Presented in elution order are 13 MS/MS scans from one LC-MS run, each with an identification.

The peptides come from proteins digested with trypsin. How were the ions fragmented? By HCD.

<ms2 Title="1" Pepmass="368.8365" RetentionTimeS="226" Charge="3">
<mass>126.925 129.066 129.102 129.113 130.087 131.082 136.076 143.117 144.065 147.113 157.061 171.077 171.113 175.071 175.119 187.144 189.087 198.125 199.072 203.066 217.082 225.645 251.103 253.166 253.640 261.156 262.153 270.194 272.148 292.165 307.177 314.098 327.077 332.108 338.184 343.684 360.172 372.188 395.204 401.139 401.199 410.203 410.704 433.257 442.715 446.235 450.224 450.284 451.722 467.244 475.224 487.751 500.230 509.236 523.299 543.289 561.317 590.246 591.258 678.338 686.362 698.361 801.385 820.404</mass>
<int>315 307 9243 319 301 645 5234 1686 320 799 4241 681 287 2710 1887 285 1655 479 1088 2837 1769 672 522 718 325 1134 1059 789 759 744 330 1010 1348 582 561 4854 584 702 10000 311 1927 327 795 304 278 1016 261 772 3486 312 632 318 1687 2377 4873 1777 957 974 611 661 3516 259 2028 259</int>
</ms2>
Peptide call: SDTDYKGYR - 0.99
Order taken from the database: none
Labelled peaks: 129.113 imm(R), 136.076 imm(Y), 175.071 a2, 175.119 y1, 189.087 DT-CO internal, 199.072 DT-H2O internal, 203.066 b2, 217.082 DT internal, 253.640 y4-NH3(2+), 262.153 y4(2+), 292.165 YK internal, 314.098 DTD-H2O internal, 332.108 DTD internal, 338.184 y2, 343.684 y5(2+), 395.204 y3, 401.199 y6(2+), 442.715 y7-H2O(2+), 451.722 y7(2+), 500.230 y8-H2O(2+), 509.236 y8(2+), 523.299 y4, 686.362 y5, 801.385 y6

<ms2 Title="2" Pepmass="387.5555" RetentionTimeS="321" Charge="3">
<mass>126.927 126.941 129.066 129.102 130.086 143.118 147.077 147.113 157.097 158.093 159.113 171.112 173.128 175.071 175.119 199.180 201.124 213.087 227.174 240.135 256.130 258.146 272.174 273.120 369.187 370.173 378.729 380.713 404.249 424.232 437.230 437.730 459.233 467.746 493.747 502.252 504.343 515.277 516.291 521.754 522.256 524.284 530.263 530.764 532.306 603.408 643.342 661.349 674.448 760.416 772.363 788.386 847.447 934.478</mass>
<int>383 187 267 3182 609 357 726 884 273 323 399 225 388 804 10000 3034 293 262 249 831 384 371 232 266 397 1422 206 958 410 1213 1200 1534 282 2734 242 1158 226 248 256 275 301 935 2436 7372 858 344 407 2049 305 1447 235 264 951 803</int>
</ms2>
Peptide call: IISSVEQKEK - 0.99
Order taken from the database: K8-E9
Labelled peaks: 129.102 y1-H2O, 130.086 y1-NH3, 147.113 y1, 199.180 a2, 227.174 b2, 258.146 y2-H2O, 380.713 y6(2+), 404.249 y3, 424.232 y7(2+), 459.233 y8-NH3(2+), 467.746 y8(2+), 515.277 y4-NH3, 524.284 y9(2+), 532.306 y4, 643.342 y5-H2O, 661.349 y5, 760.416 y6, 847.447 y7, 934.478 y8

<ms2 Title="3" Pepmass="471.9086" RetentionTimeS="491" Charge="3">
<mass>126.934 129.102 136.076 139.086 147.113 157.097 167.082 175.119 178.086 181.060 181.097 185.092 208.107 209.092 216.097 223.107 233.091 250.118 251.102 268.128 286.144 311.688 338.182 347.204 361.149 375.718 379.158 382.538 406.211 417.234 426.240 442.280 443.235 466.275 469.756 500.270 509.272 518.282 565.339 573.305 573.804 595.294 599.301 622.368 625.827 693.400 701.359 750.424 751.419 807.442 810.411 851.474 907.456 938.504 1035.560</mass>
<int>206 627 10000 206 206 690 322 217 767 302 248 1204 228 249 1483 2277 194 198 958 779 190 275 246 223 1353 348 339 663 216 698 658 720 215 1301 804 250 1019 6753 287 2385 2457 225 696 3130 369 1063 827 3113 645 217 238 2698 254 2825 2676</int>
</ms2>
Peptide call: YSQPSTGAGVYRK - 0.99
Order taken from the database: Y11-R12
Labelled peaks: 129.102 y1-H2O, 136.076 imm(Y), 147.113 y1, 157.097 GV internal, 167.082 PS-H2O internal, 185.092 PS internal, 216.097 SQ internal, 223.107 a2, 233.091 b2-H2O, 251.102 b2, 311.688 y5(2+), 347.204 y6(2+), 361.149 b3-H2O, 375.718 y7(2+), 379.158 b3, 417.234 y8-H2O(2+), 426.240 y8(2+), 466.275 y3, 469.756 y9(2+), 509.272 y10-H2O(2+), 518.282 y10(2+), 565.339 y4, 573.305 y11-H2O(2+), 573.804 y11-NH3(2+), 622.368 y5, 625.827 y12(2+), 693.400 y6, 750.424 y7, 851.474 y8, 938.504 y9, 1035.560 y10

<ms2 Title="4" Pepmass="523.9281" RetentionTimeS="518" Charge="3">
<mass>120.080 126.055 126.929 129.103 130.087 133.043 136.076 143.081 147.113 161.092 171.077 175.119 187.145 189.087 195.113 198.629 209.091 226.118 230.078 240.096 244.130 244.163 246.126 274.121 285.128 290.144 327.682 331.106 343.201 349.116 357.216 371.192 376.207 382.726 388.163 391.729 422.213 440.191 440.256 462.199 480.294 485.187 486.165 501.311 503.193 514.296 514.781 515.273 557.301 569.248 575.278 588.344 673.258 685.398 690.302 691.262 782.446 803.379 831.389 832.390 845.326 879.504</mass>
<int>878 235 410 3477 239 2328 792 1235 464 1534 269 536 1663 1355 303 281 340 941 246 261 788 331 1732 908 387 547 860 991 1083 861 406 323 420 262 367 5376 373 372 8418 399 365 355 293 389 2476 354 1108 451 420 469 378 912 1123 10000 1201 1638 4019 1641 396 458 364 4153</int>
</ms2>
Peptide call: STC[Carbamidomethyl]LNDPPPSTRPK - 0.99
Order taken from the database: S1-T2, N5-D6, T11-R12
Labelled peaks: 129.103 y1-H2O, 130.087 y1-NH3, 133.043 imm(C(cam)), 147.113 y1, 161.092 a2, 171.077 b2-H2O, 189.087 b2, 195.113 PP internal, 230.078 ND internal, 244.163 y2, 246.126 C[Carbamidomethyl]L-CO internal, 274.121 C[Carbamidomethyl]L internal, 331.106 b3-H2O, 343.201 y6(2+), 349.116 b3, 382.726 y7-H2O(2+), 388.163 C[Carbamidomethyl]LN internal, 391.729 y7(2+), 440.256 y8(2+), 462.199 b4, 501.311 y4, 503.193 C[Carbamidomethyl]LND internal, 588.344 y5, 673.258 b6-H2O, 685.398 y6, 691.262 b6, 782.446 y7, 879.504 y8

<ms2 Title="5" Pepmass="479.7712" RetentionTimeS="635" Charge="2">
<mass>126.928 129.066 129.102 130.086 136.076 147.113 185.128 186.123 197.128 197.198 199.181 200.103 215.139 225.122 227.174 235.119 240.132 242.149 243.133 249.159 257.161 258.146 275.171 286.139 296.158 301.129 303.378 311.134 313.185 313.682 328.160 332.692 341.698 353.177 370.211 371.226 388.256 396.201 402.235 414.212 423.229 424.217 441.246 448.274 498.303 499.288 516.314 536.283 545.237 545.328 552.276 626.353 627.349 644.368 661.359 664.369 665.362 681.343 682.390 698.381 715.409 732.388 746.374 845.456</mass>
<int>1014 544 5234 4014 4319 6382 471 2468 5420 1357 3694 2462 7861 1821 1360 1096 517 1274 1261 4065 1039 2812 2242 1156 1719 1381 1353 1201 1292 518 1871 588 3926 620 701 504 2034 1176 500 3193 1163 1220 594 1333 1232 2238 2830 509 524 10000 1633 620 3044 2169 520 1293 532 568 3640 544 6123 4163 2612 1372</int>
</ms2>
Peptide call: LYHPTSLK - 0.95
Order taken from the database: T5-L7
Labelled peaks: 129.102 y1-H2O, 130.086 y1-NH3, 136.076 imm(Y), 147.113 y1, 249.159 a2, 286.139 PTS internal, 332.692 y6-H2O(2+), 341.698 y6(2+), 396.201 b3-H2O, 414.212 b3, 423.229 y7(2+), 448.274 y4, 545.328 y5, 664.369 y6-H2O, 665.362 y6-NH3, 681.343 b6-H2O, 682.390 y6, 845.456 y7
Likely also present: ELAQQIQK, charge 2, m/z 479.27; its peaks: 243.133 b2, 275.171 y2, 388.256 y3, 516.314 y4, 644.368 y5, 715.409 y6

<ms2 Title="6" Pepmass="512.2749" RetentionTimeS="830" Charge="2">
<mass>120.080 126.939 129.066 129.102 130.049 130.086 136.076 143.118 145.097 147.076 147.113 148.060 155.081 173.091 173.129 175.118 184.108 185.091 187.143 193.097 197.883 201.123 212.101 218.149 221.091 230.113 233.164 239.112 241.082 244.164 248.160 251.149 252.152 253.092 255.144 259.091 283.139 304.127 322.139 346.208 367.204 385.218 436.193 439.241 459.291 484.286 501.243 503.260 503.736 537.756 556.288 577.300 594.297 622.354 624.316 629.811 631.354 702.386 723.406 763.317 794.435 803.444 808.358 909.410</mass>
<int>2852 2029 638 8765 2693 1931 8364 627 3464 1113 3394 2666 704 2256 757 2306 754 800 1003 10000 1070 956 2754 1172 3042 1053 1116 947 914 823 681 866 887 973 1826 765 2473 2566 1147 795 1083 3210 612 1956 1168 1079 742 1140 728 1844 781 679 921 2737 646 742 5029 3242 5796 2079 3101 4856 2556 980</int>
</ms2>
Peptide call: GATATYLQAK - 0.99
Order taken from the database: G1-A2
Labelled peaks: 129.066 b2, 129.102 y1-H2O, 130.086 y1-NH3, 136.076 imm(Y), 147.113 y1, 201.123 y2-NH3, 212.101 b3-H2O, 218.149 y2, 230.113 b3, 283.139 b4-H2O, 346.208 y3, 439.241 y8-H2O(2+), 459.291 y4, 622.354 y5, 723.406 y6, 794.435 y7
Likely also present: GYTAFVHTK, charge 2, m/z 512.27; its peaks: 221.091 b2, 248.160 y2, 322.139 b3, 385.218 y3, 484.286 y4, 631.354 y5, 702.386 y6, 803.444 y7

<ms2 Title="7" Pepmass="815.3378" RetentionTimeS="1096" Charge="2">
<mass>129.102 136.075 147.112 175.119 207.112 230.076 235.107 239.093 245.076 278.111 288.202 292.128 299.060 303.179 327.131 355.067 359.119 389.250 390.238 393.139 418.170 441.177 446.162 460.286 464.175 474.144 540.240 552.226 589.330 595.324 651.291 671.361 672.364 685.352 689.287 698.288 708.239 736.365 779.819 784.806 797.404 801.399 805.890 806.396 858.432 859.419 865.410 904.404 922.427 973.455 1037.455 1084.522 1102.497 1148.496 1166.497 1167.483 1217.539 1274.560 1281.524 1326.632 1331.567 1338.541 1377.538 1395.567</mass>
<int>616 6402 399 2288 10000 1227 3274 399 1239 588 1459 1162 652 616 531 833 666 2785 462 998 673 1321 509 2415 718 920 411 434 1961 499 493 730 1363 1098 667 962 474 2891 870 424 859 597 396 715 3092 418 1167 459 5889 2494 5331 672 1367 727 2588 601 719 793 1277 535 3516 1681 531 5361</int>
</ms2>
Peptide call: AYGGDEDGEM[Oxidation]EATLR - 0.99
Order taken from the database: none
Labelled peaks: 136.075 imm(Y), 175.119 y1, 207.112 a2, 230.076 GGD internal, 235.107 b2, 245.076 DE internal, 278.111 YGG internal, 288.202 y2, 292.128 b3, 359.119 GGDE internal, 389.250 y3, 393.139 YGGD internal, 446.162 b5-H2O, 460.286 y4, 464.175 b5, 589.330 y5, 672.364 y6-CH4SO, 689.287 y13-H2O(2+), 698.288 y13(2+), 708.239 b7, 736.365 y6, 779.819 y14(2+), 858.432 y8-CH4SO, 865.410 y7, 922.427 y8, 973.455 y9-CH4SO, 1037.455 y9, 1102.497 y10-CH4SO, 1148.496 y10-H2O, 1166.497 y10, 1281.524 y11, 1331.567 y13-CH4SO, 1338.541 y12, 1395.567 y13

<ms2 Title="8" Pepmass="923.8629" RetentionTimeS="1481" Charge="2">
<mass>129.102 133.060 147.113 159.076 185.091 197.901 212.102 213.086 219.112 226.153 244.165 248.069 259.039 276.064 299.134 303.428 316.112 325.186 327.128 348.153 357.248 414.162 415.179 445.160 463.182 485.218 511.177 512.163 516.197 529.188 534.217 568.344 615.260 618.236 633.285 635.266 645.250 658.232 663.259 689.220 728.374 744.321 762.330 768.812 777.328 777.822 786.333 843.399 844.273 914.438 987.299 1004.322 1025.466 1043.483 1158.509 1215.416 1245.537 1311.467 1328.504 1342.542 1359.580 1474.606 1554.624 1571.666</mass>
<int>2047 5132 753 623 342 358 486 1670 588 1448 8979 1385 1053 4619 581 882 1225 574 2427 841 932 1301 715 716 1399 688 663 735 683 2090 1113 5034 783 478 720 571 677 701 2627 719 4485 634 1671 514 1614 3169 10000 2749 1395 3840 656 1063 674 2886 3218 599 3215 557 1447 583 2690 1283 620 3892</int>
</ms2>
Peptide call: DC[Carbamidomethyl]PDNSDEADC[Carbamidomethyl]PNLPK - 0.99
Order taken from the database: D1-C2, P12-N13
Labelled peaks: 129.102 y1-H2O, 147.113 y1, 185.091 PD-CO internal, 212.102 PN internal, 213.086 PD internal, 226.153 y2-H2O, 244.165 y2, 248.069 a2, 276.064 b2, 316.112 DEA internal, 325.186 PNL internal, 327.128 PDN internal, 357.248 y3, 414.162 PDNS internal, 485.218 C[Carbamidomethyl]PNL internal, 529.188 PDNSD internal, 568.344 y5, 658.232 PDNSDE internal, 689.220 b6, 728.374 y6, 777.328 y14-H2O(2+), 777.822 y14-NH3(2+), 786.333 y14(2+), 843.399 y7, 914.438 y8, 987.299 b9-NH3, 1004.322 b9, 1025.466 y9-H2O, 1043.483 y9, 1158.509 y10, 1245.537 y11, 1342.542 y12-NH3, 1359.580 y12, 1474.606 y13, 1554.624 y14-NH3, 1571.666 y14

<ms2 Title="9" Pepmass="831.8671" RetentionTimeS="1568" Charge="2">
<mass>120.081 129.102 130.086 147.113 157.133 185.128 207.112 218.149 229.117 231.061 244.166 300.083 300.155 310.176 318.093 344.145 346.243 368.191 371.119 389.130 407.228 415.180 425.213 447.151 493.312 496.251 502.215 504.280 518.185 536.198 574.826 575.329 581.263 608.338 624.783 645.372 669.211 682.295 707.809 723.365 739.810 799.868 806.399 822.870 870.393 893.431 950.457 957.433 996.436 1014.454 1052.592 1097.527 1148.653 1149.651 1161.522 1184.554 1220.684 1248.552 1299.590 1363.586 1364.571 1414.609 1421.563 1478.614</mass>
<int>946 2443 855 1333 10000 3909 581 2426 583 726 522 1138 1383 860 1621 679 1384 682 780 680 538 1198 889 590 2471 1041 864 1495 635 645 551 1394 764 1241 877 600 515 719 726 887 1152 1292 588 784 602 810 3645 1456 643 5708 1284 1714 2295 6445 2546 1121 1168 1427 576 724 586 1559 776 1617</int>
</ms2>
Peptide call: AIDDSFGSM[Oxidation]DDFKAK - 0.99
Order taken from the database: A1-I2
Labelled peaks: 120.081 imm(F), 129.102 y1-H2O, 130.086 y1-NH3, 147.113 y1, 157.133 a2, 185.128 b2, 218.149 y2, 229.117 ID internal, 231.061 DD internal, 300.083 DDS-H2O internal, 300.155 b3, 318.093 DDS internal, 344.145 IDD internal, 346.243 y3, 415.180 b4, 493.312 y4, 502.215 b5, 581.263 y10(2+), 608.338 y5, 624.783 y11(2+), 682.295 y12(2+), 707.809 y13-CH4SO(2+), 723.365 y6, 739.810 y13(2+), 799.868 parent-CH4SO(2+), 806.399 y7-CH4SO, 822.870 parent-H2O(2+), 870.393 y7, 893.431 y8-CH4SO, 950.457 y9-CH4SO, 957.433 y8, 996.436 y9-H2O, 1014.454 y9, 1097.527 y10-CH4SO, 1161.522 y10, 1184.554 y11-CH4SO, 1248.552 y11, 1299.590 y12-CH4SO, 1363.586 y12, 1414.609 y13-CH4SO, 1478.614 y13

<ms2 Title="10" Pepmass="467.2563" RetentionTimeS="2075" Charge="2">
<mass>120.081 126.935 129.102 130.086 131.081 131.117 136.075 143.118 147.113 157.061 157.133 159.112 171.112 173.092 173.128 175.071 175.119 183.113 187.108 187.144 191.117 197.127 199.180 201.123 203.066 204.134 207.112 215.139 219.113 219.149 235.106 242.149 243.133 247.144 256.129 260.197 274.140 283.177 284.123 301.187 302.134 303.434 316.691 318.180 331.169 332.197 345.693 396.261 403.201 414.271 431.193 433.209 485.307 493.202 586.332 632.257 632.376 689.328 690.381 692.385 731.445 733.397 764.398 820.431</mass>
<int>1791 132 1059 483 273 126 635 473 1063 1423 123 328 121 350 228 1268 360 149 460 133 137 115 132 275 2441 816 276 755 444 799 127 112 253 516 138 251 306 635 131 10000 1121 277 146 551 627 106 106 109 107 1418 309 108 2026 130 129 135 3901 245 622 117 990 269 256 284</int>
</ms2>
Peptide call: SDVFALPGK - 0.99
Order taken from the database: S1-D2
Labelled peaks: 120.081 imm(F), 129.102 y1-H2O, 130.086 y1-NH3, 147.113 y1, 175.071 a2, 187.108 y2-NH3, 191.117 FA-CO internal, 203.066 b2, 204.134 y2, 219.113 FA internal, 219.149 VF-CO internal, 247.144 VF internal, 274.140 a3, 283.177 y3-H2O, 284.123 b3-H2O, 301.187 y3, 302.134 b3, 316.691 y6(2+), 318.180 VFA internal, 332.197 FAL internal, 396.261 y4-H2O, 414.271 y4, 431.193 b4-H2O, 433.209 DVFA internal, 485.307 y5, 632.376 y6, 731.445 y7

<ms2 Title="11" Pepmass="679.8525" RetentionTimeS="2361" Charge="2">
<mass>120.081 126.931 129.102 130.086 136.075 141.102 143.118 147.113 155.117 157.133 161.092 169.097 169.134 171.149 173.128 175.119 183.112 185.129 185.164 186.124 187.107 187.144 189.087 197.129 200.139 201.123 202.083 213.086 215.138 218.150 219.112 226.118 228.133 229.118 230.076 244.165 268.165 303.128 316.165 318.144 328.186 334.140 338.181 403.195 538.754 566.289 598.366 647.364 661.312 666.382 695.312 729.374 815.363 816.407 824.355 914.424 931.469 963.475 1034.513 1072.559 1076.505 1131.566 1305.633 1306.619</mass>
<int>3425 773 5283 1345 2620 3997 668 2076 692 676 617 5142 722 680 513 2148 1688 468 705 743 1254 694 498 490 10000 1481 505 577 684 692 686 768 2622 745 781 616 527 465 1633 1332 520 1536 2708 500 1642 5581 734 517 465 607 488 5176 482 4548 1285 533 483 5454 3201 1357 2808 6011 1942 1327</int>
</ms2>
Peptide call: NLPAFSPDEAVAK - 0.99
Order taken from the database: N1-L2, P7-V11
Labelled peaks: 120.081 imm(F), 129.102 y1-H2O, 130.086 y1-NH3, 141.102 PA-CO internal, 147.113 y1, 169.097 PA internal, 200.139 a2, 201.123 y2-NH3, 213.086 PD internal, 218.150 y2, 219.112 AF internal, 228.133 b2, 316.165 PAF internal, 403.195 PAFS internal, 566.289 y11(2+), 729.374 y7, 816.407 y8, 963.475 y9, 1034.513 y10, 1131.566 y11

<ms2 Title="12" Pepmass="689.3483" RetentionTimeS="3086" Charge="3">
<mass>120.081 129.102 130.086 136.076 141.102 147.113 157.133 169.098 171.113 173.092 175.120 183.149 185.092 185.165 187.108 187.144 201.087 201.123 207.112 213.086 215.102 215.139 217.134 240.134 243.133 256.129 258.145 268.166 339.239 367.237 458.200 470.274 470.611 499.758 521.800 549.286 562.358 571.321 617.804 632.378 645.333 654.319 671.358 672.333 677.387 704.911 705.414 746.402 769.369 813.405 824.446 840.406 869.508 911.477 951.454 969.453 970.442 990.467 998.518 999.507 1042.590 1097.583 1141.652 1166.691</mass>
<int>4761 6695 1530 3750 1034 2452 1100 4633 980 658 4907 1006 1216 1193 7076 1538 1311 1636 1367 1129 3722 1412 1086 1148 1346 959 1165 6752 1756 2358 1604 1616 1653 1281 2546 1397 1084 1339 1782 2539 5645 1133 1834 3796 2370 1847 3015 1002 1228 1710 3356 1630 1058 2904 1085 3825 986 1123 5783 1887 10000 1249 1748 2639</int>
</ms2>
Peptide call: [Acetyl]-ADDKPSLAEVSSFDSSKLK - 0.99
Order taken from the database: A1-L7, S15-L18
Labelled peaks: 120.081 imm(F), 129.102 y1-H2O, 130.086 y1-NH3, 147.113 y1, 201.087 a2, 499.758 y9(2+), 549.286 y10(2+), 562.358 y5, 677.387 y6, 769.369 b7, 824.446 y7, 840.406 b8, 911.477 y8, 951.454 b9-H2O, 969.453 b9, 998.518 y9, 1097.583 y10

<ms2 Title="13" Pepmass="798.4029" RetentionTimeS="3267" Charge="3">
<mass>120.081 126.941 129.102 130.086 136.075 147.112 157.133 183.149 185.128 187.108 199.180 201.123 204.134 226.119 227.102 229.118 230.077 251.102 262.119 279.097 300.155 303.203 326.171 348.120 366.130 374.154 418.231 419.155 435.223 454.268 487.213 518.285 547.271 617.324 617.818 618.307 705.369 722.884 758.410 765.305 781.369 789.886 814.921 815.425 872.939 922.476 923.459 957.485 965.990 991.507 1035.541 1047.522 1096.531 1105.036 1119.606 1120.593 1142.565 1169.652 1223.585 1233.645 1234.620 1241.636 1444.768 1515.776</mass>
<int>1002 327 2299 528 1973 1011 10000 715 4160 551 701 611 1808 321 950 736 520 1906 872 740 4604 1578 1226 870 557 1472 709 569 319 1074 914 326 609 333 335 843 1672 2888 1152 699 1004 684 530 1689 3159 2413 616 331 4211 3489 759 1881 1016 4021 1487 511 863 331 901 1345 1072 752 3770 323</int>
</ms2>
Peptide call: AIDYSVDNAPLDKPLYAEDVGK - 0.99
Order taken from the database: A1-I2, P10-L11, P14-L15
Labelled peaks: 129.102 y1-H2O, 130.086 y1-NH3, 136.075 imm(Y), 147.112 y1, 157.133 a2, 185.128 b2, 187.108 y2-NH3, 201.123 ID-CO internal, 204.134 y2, 229.118 ID internal, 230.077 DN internal, 251.102 YS internal, 279.097 DY internal, 300.155 b3, 303.203 y3, 326.171 PLD internal, 348.120 DYS-H2O internal, 366.130 DYS internal, 418.231 y4, 454.268 PLDK internal, 547.271 y5, 617.818 y11(2+), 618.307 y6, 722.884 y13(2+), 758.410 y14(2+), 781.369 y7, 815.425 y15(2+), 872.939 y16(2+), 922.476 y17(2+), 957.485 y18-NH3(2+), 965.990 y18(2+), 991.507 y9, 1047.522 y19(2+), 1096.531 y20-NH3(2+), 1105.036 y20(2+), 1119.606 y10, 1234.620 y11, 1444.768 y13